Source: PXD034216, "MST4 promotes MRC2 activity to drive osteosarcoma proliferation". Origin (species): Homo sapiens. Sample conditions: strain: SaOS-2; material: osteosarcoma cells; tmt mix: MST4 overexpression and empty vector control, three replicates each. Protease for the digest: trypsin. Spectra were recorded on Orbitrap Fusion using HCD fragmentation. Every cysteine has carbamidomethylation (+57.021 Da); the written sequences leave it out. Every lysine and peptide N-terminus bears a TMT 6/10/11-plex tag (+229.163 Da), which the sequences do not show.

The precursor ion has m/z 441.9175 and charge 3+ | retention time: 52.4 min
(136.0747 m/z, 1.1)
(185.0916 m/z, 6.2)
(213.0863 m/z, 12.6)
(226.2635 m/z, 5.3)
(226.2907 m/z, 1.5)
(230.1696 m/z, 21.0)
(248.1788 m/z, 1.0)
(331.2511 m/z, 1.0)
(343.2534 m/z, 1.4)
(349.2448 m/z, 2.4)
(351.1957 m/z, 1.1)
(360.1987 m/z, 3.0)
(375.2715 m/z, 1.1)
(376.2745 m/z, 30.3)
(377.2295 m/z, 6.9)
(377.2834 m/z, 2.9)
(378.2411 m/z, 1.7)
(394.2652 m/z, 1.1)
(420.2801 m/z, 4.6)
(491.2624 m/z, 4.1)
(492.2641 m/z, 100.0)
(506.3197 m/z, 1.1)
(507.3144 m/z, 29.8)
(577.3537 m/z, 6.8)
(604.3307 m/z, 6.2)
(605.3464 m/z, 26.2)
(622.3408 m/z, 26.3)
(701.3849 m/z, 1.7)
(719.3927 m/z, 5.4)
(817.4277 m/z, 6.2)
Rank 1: FDLPDMK [99%]
Cleavages seen: 5 of 6
Source protein: Interferon-induced, double-stranded RNA-activated protein kinase (EIF2AK2, P19525)
Residues: 247-253
Protein's organism: Homo sapiens
Precursor neutral mass: 1322.731 Da
Residues whose order the peaks leave open: F1-D2
Interpreted peaks: 185.0916 [PD-CO internal], 213.0863 [PD internal], 230.1696 [cleaved tag], 349.2448 [a1], 351.1957 [y4-H2O(2+)], 360.1987 [y4(2+)], 376.2745 [y1], 492.2641 [b2], 507.3144 [y2], 577.3537 [a3], 604.3307 [y3-H2O], 605.3464 [b3], 622.3408 [y3], 701.3849 [y4-H2O], 719.3927 [y4], 817.4277 [b5]